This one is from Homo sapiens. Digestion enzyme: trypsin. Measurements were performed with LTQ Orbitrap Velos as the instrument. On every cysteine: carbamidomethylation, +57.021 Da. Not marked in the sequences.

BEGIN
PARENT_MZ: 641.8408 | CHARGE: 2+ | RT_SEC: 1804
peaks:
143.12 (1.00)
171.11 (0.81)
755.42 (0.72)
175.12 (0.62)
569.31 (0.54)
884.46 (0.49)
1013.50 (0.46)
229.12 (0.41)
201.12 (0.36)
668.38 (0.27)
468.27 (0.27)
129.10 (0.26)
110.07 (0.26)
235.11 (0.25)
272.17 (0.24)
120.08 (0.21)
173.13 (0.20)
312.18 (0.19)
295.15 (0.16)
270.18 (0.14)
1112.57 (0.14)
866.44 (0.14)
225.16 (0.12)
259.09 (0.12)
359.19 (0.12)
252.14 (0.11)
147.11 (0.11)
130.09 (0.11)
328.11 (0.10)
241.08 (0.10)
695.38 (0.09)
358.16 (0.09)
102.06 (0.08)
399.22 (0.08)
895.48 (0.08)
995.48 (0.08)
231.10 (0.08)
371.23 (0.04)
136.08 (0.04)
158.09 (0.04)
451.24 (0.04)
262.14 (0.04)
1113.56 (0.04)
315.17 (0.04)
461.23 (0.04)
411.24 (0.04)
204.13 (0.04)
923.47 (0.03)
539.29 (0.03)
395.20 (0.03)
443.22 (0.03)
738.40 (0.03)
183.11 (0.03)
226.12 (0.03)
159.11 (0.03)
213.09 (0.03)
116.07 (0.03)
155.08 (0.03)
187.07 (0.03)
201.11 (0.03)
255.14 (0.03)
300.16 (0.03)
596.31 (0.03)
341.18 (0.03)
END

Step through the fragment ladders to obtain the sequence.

Converting the precursor at m/z 641.8408 (2+) to neutral mass gives 1281.667 Da.

y series read C-terminus first; origin at water plus a proton (19.018):
y1 175.12: +156.10 = R
y2 312.18: +137.06 = H
y3 411.24: +99.06 = V
y4 468.27: +57.03 = G
y5 569.31: +101.04 = T
y6 668.38: +99.07 = V
y7 755.42: +87.04 = S
y8 884.46: +129.04 = E
y9 1013.50: +129.04 = E
y10 1112.57: +99.07 = V
From the last y ion to the intact peptide (MH+): 170.10 = possibly A + V, or G + L/I

b series (read from the N-terminus; start 1.007, a proton):
b2 171.11: +170.10 = possibly A + V, or G + L/I
b3 270.18: +99.07 = V
b4 399.22: +129.04 = E

The steps fix <gap 170.10>VEESVTGVHR, where a mass stands for residues that they leave open.

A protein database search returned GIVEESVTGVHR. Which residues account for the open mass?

- GI: calculated 170.106, observed 170.10
The peptide's calculated mass is 1281.668 Da.

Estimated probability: 99%
Peak annotations: [(102.06, "Imm-E"), (110.07, "Imm-H"), (143.12, "a2"), (158.09, "y1-NH3"), (171.11, "b2"), (173.13, "VT-CO internal"), (175.12, "y1"), (183.11, "VT-H2O internal"), (201.12, "VT internal"), (229.12, "VE internal"), (231.10, "EE-CO internal"), (241.08, "EE-H2O internal"), (259.09, "EE internal"), (270.18, "b3"), (295.15, "y2-NH3"), (312.18, "y2"), (358.16, "VEE internal"), (371.23, "a4"), (395.20, "TGVH internal"), (399.22, "b4"), (411.24, "y3"), (451.24, "y4-NH3"), (468.27, "y4"), (569.31, "y5"), (668.38, "y6"), (755.42, "y7"), (866.44, "y8-H2O"), (884.46, "y8"), (1013.50, "y9"), (1112.57, "y10")]